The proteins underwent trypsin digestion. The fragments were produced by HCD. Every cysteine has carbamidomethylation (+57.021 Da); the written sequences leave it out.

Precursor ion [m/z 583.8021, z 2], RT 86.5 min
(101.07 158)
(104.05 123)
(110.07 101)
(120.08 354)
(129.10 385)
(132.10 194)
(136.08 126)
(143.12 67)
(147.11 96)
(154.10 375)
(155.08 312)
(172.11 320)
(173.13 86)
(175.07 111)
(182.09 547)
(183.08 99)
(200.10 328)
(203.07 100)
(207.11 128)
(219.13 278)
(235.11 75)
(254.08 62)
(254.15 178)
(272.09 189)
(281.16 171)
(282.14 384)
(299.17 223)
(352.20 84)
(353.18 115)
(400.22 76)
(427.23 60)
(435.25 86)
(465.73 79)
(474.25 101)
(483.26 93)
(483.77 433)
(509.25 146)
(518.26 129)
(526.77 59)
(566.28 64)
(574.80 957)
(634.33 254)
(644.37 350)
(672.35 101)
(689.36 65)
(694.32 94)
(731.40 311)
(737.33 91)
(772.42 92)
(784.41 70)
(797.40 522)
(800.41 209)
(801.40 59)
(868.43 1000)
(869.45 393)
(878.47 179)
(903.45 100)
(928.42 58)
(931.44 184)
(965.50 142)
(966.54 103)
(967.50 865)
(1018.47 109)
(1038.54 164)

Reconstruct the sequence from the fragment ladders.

A neutral mass of 1165.590 Da follows from the precursor at m/z 583.8021 with charge 2+.

y ions: C-terminus first, starting mass water plus a proton (19.018):
y1 132.10: +113.08 = L/I
y2 219.13: +87.03 = S
y ion 634.33: +415.20 = residues not identified by this step
y ion 797.40: +163.07 = Y
y ion 868.43: +71.03 = A
y ion 967.50: +99.07 = V
y ion 1038.54: +71.04 = A
The last y ion falls 128.06 short of MH+, which corresponds to Q

b series | from N-terminus | start H+ (1.007):
b2 200.10: +199.09 = a gap consistent with A + Q
b3 299.17: +99.07 = V
b ion 689.36: +390.19 = residues not identified by this step

Across the two ladders, b 689.36 to the complement of y 634.33: 156.09 = R
Across the two ladders, b 689.36 to the complement of y 219.13: 259.11 = a gap consistent with C(+57.02) + V, or M + Q

Result: QAVAYR<gap 259.11>SL, incomplete where a mass is shown. Any L could be I.

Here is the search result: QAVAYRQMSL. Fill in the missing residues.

QM weighs 259.099, for the gap of 259.11.
Whole peptide: calculated 1165.591 Da, measured 1165.590.

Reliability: 99%
Assignments: {"868.43": "y_7", "574.80": "precursor-H2O(2+)", "967.50": "y_8", "182.09": "b_2-H2O", "797.40": "y_6", "282.14": "b_3-NH3", "200.10": "b_2", "172.11": "a_2", "219.13": "y_2", "634.33": "y_5", "299.17": "b_3", "800.41": "b_7-NH3", "132.10": "y_1", "931.44": "b_8-NH3", "281.16": "b_3-H2O", "1038.54": "y_9", "101.07": "a_1", "509.25": "b_9-H2O(2+)", "518.26": "b_9(2+)", "207.11": "internal AY-CO", "136.08": "imm(Y)", "104.05": "imm(M)", "353.18": "b_4-NH3", "1018.47": "b_9-NH3", "672.35": "b_6-NH3", "183.08": "b_2-NH3", "352.20": "b_4-H2O", "465.73": "b_8-H2O(2+)", "400.22": "b_7-H2O(2+)", "235.11": "internal AY", "689.36": "b_6"}